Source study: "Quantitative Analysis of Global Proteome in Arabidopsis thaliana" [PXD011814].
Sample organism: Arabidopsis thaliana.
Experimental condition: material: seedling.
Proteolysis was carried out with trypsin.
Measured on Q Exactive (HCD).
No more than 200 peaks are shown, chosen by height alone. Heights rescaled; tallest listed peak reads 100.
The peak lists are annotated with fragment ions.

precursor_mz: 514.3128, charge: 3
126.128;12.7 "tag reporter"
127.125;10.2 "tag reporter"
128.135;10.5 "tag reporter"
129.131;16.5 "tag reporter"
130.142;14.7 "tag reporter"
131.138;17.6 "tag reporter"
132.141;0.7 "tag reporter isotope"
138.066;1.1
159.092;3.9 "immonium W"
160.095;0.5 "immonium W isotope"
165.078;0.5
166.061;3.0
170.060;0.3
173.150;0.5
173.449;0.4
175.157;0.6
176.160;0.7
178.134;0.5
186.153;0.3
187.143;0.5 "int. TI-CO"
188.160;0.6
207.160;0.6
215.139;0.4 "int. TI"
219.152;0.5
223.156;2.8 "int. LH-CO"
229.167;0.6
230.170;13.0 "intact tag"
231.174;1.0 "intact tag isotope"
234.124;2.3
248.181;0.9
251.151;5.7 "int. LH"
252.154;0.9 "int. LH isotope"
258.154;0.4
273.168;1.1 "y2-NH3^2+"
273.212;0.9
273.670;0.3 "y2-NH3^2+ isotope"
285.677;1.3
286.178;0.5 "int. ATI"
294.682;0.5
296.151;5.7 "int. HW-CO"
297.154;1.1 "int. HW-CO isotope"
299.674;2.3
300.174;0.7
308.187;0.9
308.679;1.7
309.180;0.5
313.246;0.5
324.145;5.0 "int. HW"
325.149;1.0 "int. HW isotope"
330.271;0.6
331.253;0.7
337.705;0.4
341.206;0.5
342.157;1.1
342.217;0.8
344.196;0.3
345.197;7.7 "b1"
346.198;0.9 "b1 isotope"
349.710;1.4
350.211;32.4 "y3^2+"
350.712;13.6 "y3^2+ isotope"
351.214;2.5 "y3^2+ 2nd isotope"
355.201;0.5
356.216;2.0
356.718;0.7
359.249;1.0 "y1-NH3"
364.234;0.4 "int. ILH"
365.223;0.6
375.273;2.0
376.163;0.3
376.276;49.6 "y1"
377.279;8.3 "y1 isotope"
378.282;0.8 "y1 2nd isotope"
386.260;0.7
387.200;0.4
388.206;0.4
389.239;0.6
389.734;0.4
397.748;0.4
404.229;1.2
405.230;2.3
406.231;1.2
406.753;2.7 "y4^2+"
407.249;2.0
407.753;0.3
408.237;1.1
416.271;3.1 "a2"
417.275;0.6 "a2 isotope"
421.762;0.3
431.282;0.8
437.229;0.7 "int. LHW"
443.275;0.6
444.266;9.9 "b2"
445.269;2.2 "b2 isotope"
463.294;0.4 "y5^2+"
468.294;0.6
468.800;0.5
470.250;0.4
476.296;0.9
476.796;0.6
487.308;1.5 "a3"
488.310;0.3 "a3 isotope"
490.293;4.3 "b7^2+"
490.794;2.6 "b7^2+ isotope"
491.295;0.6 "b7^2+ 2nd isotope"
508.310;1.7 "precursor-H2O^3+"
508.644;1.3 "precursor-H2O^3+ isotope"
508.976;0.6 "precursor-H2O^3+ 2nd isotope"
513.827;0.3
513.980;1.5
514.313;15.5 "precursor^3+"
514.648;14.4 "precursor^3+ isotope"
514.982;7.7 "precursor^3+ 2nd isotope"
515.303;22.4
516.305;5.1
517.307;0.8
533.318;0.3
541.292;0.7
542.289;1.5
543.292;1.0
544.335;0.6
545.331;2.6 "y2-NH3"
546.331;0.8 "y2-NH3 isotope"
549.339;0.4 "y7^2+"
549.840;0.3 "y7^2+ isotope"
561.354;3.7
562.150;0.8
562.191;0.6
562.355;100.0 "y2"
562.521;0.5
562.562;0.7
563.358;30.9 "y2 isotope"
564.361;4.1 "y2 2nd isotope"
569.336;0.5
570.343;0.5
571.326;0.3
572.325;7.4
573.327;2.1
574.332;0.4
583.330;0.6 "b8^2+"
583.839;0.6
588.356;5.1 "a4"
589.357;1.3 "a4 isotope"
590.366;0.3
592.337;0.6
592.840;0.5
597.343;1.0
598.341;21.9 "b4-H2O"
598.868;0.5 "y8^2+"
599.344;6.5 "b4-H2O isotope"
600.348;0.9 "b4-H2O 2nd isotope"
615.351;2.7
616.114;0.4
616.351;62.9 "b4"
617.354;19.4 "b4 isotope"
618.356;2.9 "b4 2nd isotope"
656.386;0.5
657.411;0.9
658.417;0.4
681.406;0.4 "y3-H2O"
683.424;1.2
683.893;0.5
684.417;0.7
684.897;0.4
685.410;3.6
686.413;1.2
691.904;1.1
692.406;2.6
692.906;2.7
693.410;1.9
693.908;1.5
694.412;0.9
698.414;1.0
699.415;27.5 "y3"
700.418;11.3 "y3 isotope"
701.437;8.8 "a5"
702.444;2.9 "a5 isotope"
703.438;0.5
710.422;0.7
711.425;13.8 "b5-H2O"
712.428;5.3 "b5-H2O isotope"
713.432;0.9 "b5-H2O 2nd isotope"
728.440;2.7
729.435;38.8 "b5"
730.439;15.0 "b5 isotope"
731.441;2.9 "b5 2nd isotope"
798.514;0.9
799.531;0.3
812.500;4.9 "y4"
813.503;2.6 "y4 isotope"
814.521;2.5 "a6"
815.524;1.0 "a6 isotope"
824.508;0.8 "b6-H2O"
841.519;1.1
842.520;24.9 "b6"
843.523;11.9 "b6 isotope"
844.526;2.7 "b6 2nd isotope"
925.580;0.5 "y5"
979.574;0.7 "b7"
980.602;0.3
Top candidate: (+229.16)-DVATILHWK(+229.16) - secure, 99%
Elemental formula: C67[13C]8H119N15[15N]2O17
Mass error: -0.9 ppm
Matched intensity: 85%
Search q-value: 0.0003
From protein: Beta carbonic anhydrase 1, chloroplastic (BCA1, P27140)
Protein positions: 338-346